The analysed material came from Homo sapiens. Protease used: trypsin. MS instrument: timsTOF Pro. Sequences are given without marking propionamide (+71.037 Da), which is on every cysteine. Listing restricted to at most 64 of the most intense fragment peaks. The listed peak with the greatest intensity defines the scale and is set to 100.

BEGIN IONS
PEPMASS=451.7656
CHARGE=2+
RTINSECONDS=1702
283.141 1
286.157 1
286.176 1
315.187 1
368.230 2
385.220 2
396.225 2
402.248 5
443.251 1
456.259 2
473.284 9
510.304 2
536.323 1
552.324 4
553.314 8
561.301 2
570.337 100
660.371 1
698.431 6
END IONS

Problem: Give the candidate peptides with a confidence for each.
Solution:
1) GFKPAGGIR, probability 99%

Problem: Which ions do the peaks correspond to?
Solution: 283.141 (PAGG internal); 315.187 (b3-H2O); 385.220 (y4-NH3); 396.225 (PAGGI internal); 402.248 (y4); 443.251 (parent-NH3²⁺); 456.259 (y5-NH3); 473.284 (y5); 553.314 (y6-NH3); 570.337 (y6); 698.431 (y7)

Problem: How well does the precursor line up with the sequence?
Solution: The computed m/z is 451.7640; the error is therefore +3.6 ppm.

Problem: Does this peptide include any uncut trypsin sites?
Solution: There are none.

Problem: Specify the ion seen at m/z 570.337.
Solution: The peak at m/z 570.337 belongs to y6, i.e. the last 6 residues (PAGGIR), charge 1+.

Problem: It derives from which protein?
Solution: Deoxyribose-phosphate aldolase (DERA, Q9Y315), residues 252 to 260.